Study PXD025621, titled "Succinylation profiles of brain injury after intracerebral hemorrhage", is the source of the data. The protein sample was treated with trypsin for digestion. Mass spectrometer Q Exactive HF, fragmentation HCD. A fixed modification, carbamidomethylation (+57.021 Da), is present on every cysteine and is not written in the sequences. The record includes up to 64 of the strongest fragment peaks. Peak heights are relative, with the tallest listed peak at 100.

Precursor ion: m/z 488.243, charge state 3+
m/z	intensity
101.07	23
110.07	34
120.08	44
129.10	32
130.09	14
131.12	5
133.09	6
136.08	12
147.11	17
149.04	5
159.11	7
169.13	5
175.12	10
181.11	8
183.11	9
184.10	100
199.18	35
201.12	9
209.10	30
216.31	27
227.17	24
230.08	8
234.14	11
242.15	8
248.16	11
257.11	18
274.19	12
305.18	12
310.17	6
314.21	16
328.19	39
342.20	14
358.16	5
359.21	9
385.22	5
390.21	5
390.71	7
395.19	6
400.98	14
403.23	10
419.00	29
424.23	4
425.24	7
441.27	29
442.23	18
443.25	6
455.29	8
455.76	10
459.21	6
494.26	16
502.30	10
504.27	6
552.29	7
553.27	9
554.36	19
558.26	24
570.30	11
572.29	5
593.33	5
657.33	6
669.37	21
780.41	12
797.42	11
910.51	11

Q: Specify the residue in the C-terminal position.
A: Lysine, symbol K.

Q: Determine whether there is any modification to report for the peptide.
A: Yes. Reportable: succinylation on K3 and oxidation on M9.

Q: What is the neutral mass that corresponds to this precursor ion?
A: From (m/z − 1.00728) × 3 we get 1461.707 Da.

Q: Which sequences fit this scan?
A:
1. LTK(+100.02)EFSVYM(+15.99)TK, 98%

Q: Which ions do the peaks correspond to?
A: F immonium = 120.08, y1-18 = 129.10, y1-17 = 130.09, Y immonium = 136.08, y1 = 147.11, y2 = 248.16, y3 = 395.19, b3-18 = 425.24, b3 = 443.25, y4-64 = 494.26, y4 = 558.26, b4 = 572.29, y5-64 = 593.33, y5 = 657.33